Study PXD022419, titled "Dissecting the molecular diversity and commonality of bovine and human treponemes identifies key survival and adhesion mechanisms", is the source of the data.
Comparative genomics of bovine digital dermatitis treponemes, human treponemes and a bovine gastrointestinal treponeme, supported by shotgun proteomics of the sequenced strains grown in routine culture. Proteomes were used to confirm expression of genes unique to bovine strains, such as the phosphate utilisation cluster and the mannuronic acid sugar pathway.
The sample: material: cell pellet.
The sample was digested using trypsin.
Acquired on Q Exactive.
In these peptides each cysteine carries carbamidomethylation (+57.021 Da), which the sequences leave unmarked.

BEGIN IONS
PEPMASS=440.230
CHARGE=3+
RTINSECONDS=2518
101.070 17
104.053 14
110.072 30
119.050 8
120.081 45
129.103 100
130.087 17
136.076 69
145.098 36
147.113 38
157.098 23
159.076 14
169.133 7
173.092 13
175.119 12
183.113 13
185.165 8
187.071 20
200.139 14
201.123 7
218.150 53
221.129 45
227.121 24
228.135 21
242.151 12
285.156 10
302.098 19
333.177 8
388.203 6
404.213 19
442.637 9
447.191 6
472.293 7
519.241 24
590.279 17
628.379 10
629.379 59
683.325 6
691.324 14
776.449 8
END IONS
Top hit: VGAIMGVTADADAK
Chance of being right: 99%
Close rivals: nothing close
Formula: C55H95N15O20S | Calculated mass: 1317.6599 Da | Explained intensity: 55% | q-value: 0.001 | Protein: Ion-translocating oxidoreductase complex subunit B (rnfB, A0AA87NND4) | Observed mass: 1317.668 Da | Residues the ladder does not order: V1-G2, I4-V7
Annotation: 104.053 -> Imm-M, 129.103 -> a2, 130.087 -> y1-NH3, 145.098 -> internal TA-CO, 147.113 -> y1, 157.098 -> b2, 159.076 -> internal AD-CO, 173.092 -> internal TA, 187.071 -> internal AD, 200.139 -> a3, 201.123 -> y2-NH3, 218.150 -> y2, 228.135 -> b3, 242.151 -> internal GAI, 302.098 -> internal DAD, 333.177 -> y3, 404.213 -> y4, 519.241 -> y5, 590.279 -> y6, 691.324 -> y7